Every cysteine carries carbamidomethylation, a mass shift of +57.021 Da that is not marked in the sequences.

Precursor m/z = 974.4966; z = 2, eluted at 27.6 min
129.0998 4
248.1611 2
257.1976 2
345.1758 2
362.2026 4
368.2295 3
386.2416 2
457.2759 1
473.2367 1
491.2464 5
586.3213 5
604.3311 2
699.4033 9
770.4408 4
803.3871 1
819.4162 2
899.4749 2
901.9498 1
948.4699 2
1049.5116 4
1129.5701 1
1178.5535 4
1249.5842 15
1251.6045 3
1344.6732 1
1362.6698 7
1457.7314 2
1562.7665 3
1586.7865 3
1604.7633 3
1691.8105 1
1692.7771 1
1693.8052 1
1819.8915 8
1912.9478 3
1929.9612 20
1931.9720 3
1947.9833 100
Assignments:
248.1611	y2
362.2026	y3
491.2464	y4
604.3311	y5
819.4162	y7
948.4699	y8
1049.5116	y9
1178.5535	y10
1249.5842	y11
1362.6698	y12
1562.7665	y14
1691.8105	y15
1819.8915	y16
257.1976	b2
386.2416	b3
457.2759	b4
586.3213	b5
699.4033	b6
770.4408	b7
899.4749	b8
1129.5701	b10
1344.6732	b12
1457.7314	b13
1586.7865	b14
345.1758	y3-NH3
473.2367	y4-H2O
901.9498	y16-NH3²⁺
368.2295	b3-H2O
1947.9833	p
Putative peptide: KKEAEIAETENTLENTK
Match probability: 0.99
Mods: none | Theoretical neutral mass: 1946.9797 Da | Precursor error: -0.5 ppm | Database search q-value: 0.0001 | Source protein: Merozoite surface protein 1 (MSP1, Q8I0U8) | Position in protein: 1116-1132 | Species: Plasmodium falciparum | Observed mass: 1946.979 Da | Residues whose order the peaks leave open: N11-T12, T16-K17

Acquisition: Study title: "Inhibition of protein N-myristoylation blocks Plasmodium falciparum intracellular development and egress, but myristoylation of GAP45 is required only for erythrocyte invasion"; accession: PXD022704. Taxonomy: Plasmodium falciparum 3D7. Recorded for this sample: strain: 3D7; material: schizont-stage parasites (saponin-lysed infected erythrocytes); treatment: vehicle (DMSO); time: 11 hours labelling, 34 to 45 hours post-invasion; medium: RPMI 1640 with Albumax II; extract: YnMyr-labelled proteins, neutravidin enriched. The proteins had been digested by trypsin. Measurements were performed with Q Exactive as the instrument.